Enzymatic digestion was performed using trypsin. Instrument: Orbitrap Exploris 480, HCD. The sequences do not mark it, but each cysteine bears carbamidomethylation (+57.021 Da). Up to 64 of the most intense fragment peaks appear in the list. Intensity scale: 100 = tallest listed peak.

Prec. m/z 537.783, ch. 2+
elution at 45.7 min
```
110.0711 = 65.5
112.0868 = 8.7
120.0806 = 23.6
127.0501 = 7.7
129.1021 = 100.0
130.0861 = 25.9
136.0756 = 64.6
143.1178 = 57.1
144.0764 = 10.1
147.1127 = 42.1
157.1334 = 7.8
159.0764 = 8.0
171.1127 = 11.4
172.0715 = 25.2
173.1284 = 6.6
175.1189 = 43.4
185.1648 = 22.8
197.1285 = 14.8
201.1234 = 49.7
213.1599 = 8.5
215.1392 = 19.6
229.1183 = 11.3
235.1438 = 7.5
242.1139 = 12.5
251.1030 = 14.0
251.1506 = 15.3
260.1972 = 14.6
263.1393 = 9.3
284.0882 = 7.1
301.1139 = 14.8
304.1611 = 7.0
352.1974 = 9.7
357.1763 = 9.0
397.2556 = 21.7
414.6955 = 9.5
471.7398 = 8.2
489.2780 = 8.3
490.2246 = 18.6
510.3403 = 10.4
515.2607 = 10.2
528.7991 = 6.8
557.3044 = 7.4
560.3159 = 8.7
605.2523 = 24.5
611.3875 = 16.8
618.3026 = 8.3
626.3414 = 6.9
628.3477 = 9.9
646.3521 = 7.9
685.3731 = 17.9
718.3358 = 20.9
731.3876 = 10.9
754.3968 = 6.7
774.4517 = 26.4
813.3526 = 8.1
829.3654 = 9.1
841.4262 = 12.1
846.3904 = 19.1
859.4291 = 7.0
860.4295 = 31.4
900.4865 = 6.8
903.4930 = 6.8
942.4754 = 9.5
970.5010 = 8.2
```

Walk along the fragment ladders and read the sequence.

Precursor at m/z 537.783 and 2+, hence neutral mass 1073.551 Da.

y fragments, read from the C-terminus, starting with one water and one proton (19.018):
y1 147.1127: +128.0949 = K
y2 260.1972: +113.0845 = L/I
y3 397.2556: +137.0584 = H
y4 510.3403: +113.0847 = L/I
y5 611.3875: +101.0472 = T
y6 774.4517: +163.0642 = Y
y7 903.4930: +129.0413 = E
Subtract the last y ion from the whole peptide (MH+): 171.07 = a gap consistent with G + N

Reading from the N-terminal end, the b series starts at a proton (1.007):
b2 172.0715: +171.0642 = a gap consistent with G + N
b3 301.1139: +129.0424 = E

What the steps support is {171.0642}EYTLHLK; they leave the rest open. Read L as L or I.

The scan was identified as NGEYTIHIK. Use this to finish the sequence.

171.0642: NG, 171.064 by calculation
The whole peptide comes to 1073.551 Da, against 1073.551 measured.

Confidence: 0.99
Ions assigned: immonium H at 110.0711 | y(1)-H2O at 129.1021 | y(1)-NH3 at 130.0861 | immonium Y at 136.0756 | a(2) at 144.0764 | y(1) at 147.1127 | b(2) at 172.0715 | y(2) at 260.1972 | b(3)-NH3 at 284.0882 | b(3) at 301.1139 | internal-TIH at 352.1974 | y(3) at 397.2556 | y(4) at 510.3403 | internal-YTIH at 515.2607 | y(5) at 611.3875 | y(6) at 774.4517 | y(7) at 903.4930